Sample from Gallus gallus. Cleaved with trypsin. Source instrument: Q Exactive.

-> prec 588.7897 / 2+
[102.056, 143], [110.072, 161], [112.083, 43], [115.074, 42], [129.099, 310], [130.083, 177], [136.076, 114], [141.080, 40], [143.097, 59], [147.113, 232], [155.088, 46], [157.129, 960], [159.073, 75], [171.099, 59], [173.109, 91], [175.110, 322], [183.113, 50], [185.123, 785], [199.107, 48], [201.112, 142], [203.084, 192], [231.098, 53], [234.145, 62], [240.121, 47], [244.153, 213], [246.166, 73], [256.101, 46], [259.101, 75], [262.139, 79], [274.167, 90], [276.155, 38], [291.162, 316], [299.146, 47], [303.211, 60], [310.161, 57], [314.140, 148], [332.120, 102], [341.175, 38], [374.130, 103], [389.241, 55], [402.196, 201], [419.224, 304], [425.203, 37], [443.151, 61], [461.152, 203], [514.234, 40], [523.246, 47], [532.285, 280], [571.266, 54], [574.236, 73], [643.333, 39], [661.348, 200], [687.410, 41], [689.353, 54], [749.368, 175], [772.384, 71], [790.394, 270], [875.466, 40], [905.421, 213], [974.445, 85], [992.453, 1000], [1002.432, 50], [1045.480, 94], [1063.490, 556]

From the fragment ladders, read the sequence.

Precursor record: m/z 588.7897 | charge 2+ | neutral mass 1175.565 Da.

y ions read from the C-terminal end; the starting point is water plus a proton (19.018):
y1 147.113: +128.095 = K
y2 234.145: +87.032 = S
y4 419.224: +185.079 = a gap consistent with A + N, or G + Q
y6 661.348: +242.124 = a gap consistent with E + L/I, or K + N
y7 790.394: +129.046 = E
y8 905.421: +115.027 = D
y9 992.453: +87.032 = S
y10 1063.490: +71.037 = A
Whole peptide (MH+) minus the last y ion: 113.08 = L/I

What the steps support is LASDE[242.124][185.079]SK; they leave the rest open. Each L may be isoleucine.

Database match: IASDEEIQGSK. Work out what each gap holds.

EI weighs 242.127, for the gap of 242.124.
QG weighs 185.080, for the gap of 185.079.
Its calculated mass is 1175.567 Da, and the precursor gives 1175.565.

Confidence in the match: 0.99
Interpreted peaks: y(1) = 147.113, y(2) = 234.145, y(4) = 419.224, y(6) = 661.348, y(7) = 790.394, y(8) = 905.421, y(9) = 992.453, y(10) = 1063.490, y(4)-17 = 402.196, y(7)-18 = 772.384, y(9)-18 = 974.445, y(10)-18 = 1045.480, y(10)-18^2+ = 523.246, int. SDEE = 461.152, immonium E = 102.056